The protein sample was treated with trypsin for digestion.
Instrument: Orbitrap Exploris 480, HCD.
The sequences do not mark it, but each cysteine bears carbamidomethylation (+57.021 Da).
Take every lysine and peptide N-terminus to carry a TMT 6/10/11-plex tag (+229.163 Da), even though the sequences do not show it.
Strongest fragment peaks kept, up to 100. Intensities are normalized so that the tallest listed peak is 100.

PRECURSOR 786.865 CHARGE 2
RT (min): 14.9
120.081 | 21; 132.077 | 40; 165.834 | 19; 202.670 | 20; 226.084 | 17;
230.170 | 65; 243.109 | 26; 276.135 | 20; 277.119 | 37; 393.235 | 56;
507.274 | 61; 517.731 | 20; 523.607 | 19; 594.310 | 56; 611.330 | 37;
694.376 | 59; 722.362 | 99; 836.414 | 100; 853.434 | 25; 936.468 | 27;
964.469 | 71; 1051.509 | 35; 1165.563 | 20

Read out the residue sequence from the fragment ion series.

The 2+ precursor at m/z 786.865 corresponds to a neutral mass of 1571.715 Da.

From the N-terminus, the b series, with one proton (1.007) as its origin:
b1 393.235: +392.228 = Y with the terminal +229.16
b2 507.274: +114.039 = N
b3 594.310: +87.036 = S
b4 722.362: +128.052 = Q
b5 836.414: +114.052 = N
b6 964.469: +128.055 = Q
b7 1051.509: +87.040 = S
b8 1165.563: +114.054 = N
Gap between the last b ion and the whole peptide (MH+, less water): 389.15 = a gap, not read here

Sequence with mass gaps: YNSQNQSN[389.15].

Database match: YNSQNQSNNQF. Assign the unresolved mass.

NQF weighs 389.170, for the gap of 389.15.
The whole peptide comes to 1571.717 Da, against 1571.715 measured.

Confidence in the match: 0.99
Identified fragments:
ion	m/z
b(1)	393.24
b(2)	507.27
b(3)	594.31
b(4)	722.36
b(5)	836.41
b(6)	964.47
b(7)	1051.51
b(8)	1165.56
y(2)-H2O	276.14
y(2)-NH3	277.12
a(4)	694.38
int(QN)	243.11
F immonium	120.08
whole tag	230.17